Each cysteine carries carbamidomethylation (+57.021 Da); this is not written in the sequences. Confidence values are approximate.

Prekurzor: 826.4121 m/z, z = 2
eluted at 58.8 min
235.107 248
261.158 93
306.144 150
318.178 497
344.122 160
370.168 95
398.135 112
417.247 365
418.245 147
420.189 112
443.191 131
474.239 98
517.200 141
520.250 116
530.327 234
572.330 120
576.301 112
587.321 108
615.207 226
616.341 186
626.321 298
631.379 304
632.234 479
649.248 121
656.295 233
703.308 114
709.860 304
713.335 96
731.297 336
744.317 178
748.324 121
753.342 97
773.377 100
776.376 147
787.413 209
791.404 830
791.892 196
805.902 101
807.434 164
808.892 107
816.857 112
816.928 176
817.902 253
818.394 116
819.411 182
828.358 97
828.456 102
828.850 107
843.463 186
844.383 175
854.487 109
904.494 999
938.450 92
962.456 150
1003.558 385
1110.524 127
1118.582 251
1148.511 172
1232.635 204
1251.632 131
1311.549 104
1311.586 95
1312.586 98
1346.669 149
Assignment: AYANNDVLCTLVGNK
Assignment confidence: 0.99
Not ruled out: none found
Molecular formula: C70H114N20O24S
Mass error: +3.7 ppm
Intensity explained: 53%
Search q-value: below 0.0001
Observed mass: 1650.810 Da
Residues whose order the peaks leave open: A1-Y2, N14-K15
Labelled peaks:
- 235.107: b2
- 261.158: y2
- 306.144: b3
- 318.178: y3
- 344.122: internal NND
- 417.247: y4
- 420.189: b4
- 474.239: internal VLCT
- 517.200: b5-NH3
- 530.327: y5
- 631.379: y6
- 632.234: b6-NH3
- 649.248: b6
- 731.297: b7-NH3
- 748.324: b7
- 791.404: y7
- 817.902: p-NH3^2
- 844.383: b8-NH3
- 904.494: y8
- 1003.558: y9
- 1118.582: y10
- 1232.635: y11
- 1346.669: y12

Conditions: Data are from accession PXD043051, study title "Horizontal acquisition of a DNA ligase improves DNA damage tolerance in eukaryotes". The sample under study is from Adineta vaga. The sample: material: whole animal soluble protein extract. Cleaved with trypsin. The data come from timsTOF Pro.